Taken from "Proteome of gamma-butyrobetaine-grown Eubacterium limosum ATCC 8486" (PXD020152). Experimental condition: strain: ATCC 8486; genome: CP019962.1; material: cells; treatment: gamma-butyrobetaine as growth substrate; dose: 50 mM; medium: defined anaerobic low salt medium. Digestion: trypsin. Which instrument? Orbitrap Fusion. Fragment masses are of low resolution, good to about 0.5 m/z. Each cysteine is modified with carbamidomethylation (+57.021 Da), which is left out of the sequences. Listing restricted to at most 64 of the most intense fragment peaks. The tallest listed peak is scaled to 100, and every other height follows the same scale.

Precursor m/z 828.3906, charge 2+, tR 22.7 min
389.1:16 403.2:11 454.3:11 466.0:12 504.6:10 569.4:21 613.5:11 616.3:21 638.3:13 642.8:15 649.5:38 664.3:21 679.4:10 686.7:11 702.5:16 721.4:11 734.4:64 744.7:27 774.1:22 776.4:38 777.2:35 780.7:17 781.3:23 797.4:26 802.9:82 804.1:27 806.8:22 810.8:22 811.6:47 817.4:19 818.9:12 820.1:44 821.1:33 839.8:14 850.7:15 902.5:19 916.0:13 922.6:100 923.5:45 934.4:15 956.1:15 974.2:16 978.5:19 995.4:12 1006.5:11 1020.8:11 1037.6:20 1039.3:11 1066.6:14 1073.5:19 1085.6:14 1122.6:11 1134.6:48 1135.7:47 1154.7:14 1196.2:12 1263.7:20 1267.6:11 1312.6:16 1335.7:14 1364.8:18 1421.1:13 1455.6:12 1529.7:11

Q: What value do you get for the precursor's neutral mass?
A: It is 1654.767 Da, since (m/z − 1.00728) × 2 gives that value.

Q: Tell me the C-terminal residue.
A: K, that is, lysine.

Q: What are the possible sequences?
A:
#1 KYTEPDAAVGCGPYK (almost certain, 99%)

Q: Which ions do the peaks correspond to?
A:
* 734.4 = b6
* 922.6 = y9
* 923.5 = y9 13C
* 1037.6 = y10
* 1134.6 = y11
* 1263.7 = y12
* 1364.8 = y13